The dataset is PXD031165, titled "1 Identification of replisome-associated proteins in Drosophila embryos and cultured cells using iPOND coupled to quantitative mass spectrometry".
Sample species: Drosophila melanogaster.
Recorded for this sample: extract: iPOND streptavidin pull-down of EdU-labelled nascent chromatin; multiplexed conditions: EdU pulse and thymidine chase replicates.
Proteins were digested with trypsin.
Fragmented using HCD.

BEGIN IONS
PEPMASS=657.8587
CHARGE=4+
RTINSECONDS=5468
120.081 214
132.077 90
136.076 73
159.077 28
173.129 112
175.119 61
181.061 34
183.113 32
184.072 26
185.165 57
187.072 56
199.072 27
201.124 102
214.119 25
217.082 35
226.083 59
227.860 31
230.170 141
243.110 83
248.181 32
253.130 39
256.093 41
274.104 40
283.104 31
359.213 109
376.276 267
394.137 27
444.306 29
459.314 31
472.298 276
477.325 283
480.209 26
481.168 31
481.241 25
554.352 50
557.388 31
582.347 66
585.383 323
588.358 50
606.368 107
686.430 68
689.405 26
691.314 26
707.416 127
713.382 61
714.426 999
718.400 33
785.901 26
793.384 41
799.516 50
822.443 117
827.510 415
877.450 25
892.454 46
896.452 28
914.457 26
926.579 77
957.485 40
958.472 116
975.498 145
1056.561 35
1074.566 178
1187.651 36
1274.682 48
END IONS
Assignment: (tmt)-ELIEIVNQGESIVH(ox)DTETK(tmt)
Match confidence: high, 90%
Modified residues: a TMT 6/10/11-plex tag on the N-terminus, oxidation on H14 and a TMT 6/10/11-plex tag on K19
Formula: C108[13C]8H192N26[15N]2O40
Error: -0.1 ppm
Intensity explained: 81%
Bond coverage: 15 of 18
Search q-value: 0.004
Species: Drosophila melanogaster
Order taken from the database: N7-E10
Annotation: 376.276 y1 | 477.325 y2 | 606.368 y3 | 707.416 y4 | 822.443 y5 | 975.498 y6 | 1074.566 y7 | 1187.651 y8 | 1274.682 y9 | 359.213 b1 | 472.298 b2 | 585.383 b3 | 714.426 b4 | 827.510 b5 | 926.579 b6 | 459.314 y2-H2O | 588.358 y3-H2O | 689.405 y4-H2O | 957.485 y6-H2O | 958.472 y6-NH3 | 1056.561 y7-H2O | 785.901 y12-H2O²⁺ | 892.454 y14-H2O²⁺ | 444.306 a2 | 557.388 a3 | 686.430 a4 | 799.516 a5 | 159.077 int GE-CO | 173.129 int SI-CO | 183.113 int SI-H2O | 187.072 int GE | 199.072 int ES-H2O | 201.124 int SI | 214.119 int VN | 217.082 int ES | 243.110 int NQ | 253.130 int VH(ox) | 256.093 int GES-H2O | 274.104 int GES | 481.241 int IVH(ox)D | 230.170 intact tag